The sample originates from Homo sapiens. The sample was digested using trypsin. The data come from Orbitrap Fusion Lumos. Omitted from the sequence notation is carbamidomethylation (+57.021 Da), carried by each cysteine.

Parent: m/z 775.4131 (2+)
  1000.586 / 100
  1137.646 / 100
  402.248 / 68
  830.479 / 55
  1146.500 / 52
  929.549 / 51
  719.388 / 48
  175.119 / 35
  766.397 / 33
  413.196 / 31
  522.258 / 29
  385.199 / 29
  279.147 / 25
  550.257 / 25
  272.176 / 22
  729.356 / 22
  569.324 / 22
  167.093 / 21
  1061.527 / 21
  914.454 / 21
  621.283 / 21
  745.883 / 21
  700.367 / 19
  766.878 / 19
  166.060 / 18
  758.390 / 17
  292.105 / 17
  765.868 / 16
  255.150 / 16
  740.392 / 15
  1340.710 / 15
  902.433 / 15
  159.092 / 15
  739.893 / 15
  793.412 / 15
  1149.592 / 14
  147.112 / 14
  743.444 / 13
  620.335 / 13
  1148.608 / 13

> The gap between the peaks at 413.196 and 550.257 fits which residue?
Gap 137.061: histidine (H), residue mass 137.059.

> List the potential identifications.
1) AFGHHAVSLLDGGLR - 0.99

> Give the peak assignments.
y1 175.119
a4 385.199
y4 402.248
b4 413.196
a5 522.258
b5 550.257
y11++ 569.324
y14++ 739.893
y14++ 13C 740.392
y7 743.444
y8 830.479
y9 929.549
y10 1000.586
y11 1137.646
b11 1148.608

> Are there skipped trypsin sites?
Missed cleavages: none.

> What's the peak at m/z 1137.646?
m/z 1137.646 corresponds to y11, i.e. the last 11 residues (HAVSLLDGGLR), charge 1+.

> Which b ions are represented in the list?
b4, b5 and b11.

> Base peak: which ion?
At m/z 1000.586: y10, corresponding to the last 10 residues (AVSLLDGGLR), charge 1+.